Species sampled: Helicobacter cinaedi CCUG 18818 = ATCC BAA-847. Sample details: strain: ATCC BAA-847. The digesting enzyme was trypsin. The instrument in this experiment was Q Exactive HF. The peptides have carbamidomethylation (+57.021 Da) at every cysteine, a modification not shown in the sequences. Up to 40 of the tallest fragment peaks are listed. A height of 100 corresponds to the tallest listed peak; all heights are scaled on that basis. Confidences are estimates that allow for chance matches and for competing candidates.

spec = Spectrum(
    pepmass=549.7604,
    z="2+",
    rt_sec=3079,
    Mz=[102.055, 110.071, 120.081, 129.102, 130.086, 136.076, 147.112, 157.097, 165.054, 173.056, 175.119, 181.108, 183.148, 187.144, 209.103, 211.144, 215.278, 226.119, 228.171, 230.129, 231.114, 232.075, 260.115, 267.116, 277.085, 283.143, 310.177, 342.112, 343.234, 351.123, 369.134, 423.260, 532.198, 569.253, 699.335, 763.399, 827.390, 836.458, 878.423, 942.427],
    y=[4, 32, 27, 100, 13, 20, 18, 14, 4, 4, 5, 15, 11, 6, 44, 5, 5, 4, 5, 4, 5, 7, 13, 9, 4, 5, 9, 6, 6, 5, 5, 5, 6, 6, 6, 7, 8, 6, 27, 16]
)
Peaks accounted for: 147.112 -> y1 +K; 310.177 -> y2 +Y; 423.260 -> y3 +L; 699.335 -> y5 +M(ox)E; 827.390 -> y7 +GA; 942.427 -> y8 +D; 157.097 -> b2 +GV; 130.086 -> y1-NH3; 763.399 -> y7-CH4SO; 878.423 -> y8-CH4SO; 129.102 -> a2; 173.056 -> int. DG; 277.085 -> int. M(ox)E; 102.055 -> E immonium; 136.076 -> Y immonium
Proposed peptides:
- GVDGAM(ox)ELYK 99%
Elemental formula: C47H75N11O17S; Calculated monoisotopic mass: 1097.5063 Da; Share of listed intensity explained: 51%; Bond coverage: 6 of 9; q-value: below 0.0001; Protein match: Pyruvate flavodoxin oxidoreductase subunit delta (porD, A0AAI8MLW5); Stretches of unproven order: G1-V2, G4-A5, M6-E7